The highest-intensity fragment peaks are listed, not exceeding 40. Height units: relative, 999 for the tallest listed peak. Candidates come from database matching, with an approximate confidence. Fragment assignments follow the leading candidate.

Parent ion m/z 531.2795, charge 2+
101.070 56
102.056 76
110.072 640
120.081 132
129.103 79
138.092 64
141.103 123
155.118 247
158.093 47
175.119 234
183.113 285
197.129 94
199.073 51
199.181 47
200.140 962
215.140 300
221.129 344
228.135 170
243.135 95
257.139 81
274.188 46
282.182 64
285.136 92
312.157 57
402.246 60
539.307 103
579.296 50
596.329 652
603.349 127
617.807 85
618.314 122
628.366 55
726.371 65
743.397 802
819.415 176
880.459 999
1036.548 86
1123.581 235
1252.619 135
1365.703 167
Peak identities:
- a1, 102.056
- y1-NH3, 158.093
- y1, 175.119
- a2, 215.140
- b2, 243.135
- b3-H2O, 312.157
- y5, 603.349
- y7, 819.415
Rank 1: ELSESDLIR (confidence 0.90)
PTMs: none | Formula: C44H76N12O18 | Theoretical neutral mass: 1060.5401 Da | Error: +4.1 ppm | Intensity explained: 13% | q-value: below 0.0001 | Neutral mass: 1060.544 Da | Stretches of unproven order: E1-L2, S3-E4, S5-I8
Looks chimeric with: NLLESGVHFGHQVR/3 at m/z 531.62, with b2 228.135, y2 274.188, y3 402.246, y4 539.307, y5 596.329, y6 743.397, y7 880.459, y9 1036.548, y10 1123.581, y11 1252.619, y12 1365.703

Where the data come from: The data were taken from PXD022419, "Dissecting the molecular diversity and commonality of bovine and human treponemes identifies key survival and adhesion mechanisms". Sample conditions: material: cell pellet. Proteins were proteolysed with trypsin. Mass spectrometer used: Q Exactive.